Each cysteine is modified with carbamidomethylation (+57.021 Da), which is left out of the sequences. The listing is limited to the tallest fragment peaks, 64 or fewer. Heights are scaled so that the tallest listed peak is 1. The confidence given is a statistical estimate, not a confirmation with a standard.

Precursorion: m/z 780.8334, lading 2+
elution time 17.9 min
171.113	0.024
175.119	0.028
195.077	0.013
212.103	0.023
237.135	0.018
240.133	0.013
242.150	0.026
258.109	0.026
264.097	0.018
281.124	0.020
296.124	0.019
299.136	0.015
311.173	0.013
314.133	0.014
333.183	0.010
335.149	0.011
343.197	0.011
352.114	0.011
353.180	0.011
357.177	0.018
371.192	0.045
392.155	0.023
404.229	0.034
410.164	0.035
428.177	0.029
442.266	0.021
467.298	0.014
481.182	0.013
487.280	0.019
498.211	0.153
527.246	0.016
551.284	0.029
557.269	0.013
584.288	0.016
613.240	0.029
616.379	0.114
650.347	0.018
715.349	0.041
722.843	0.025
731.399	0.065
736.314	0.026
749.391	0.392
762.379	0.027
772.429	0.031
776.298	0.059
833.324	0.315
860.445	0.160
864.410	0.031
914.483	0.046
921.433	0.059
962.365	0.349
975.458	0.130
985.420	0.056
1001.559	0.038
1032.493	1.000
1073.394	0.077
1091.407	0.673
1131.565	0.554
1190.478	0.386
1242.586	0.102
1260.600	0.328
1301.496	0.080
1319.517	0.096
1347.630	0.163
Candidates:
- LGAEVEEGYDYCR	99%
Precursor mass error: -2.5 ppm
Explained intensity: 37%
Bond coverage: 11 of 12
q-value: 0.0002
Protein: 3-phosphoshikimate 1-carboxyvinyltransferase (PPAR00522_LOCUS12681, A0A7S0YHR7)
Precursor neutral mass: 1559.652 Da
Fragment annotation: 175.12 is y1, 335.15 is y2, 498.21 is y3, 613.24 is y4, 776.30 is y5, 833.32 is y6, 962.37 is y7, 1091.41 is y8, 1190.48 is y9, 1319.52 is y10, 171.11 is b2, 242.15 is b3, 371.19 is b4, 481.18 is y3-NH3, 1073.39 is y8-H2O, 353.18 is b4-H2O, 343.20 is a4, 258.11 is internal GAE, 357.18 is internal GAEV

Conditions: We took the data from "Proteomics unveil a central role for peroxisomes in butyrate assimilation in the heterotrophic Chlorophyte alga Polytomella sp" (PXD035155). The material is from Polytomella sp. SAG 198.80. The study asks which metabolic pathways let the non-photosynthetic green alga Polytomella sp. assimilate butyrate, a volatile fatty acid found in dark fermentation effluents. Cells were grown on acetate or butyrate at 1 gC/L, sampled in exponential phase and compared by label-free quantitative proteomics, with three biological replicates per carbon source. The sample: strain: SAG 198.80; material: cells; medium: HAP medium with acetate (1 gC/L); time: exponential growth phase. The digestion used trypsin. MS used: Q Exactive HF.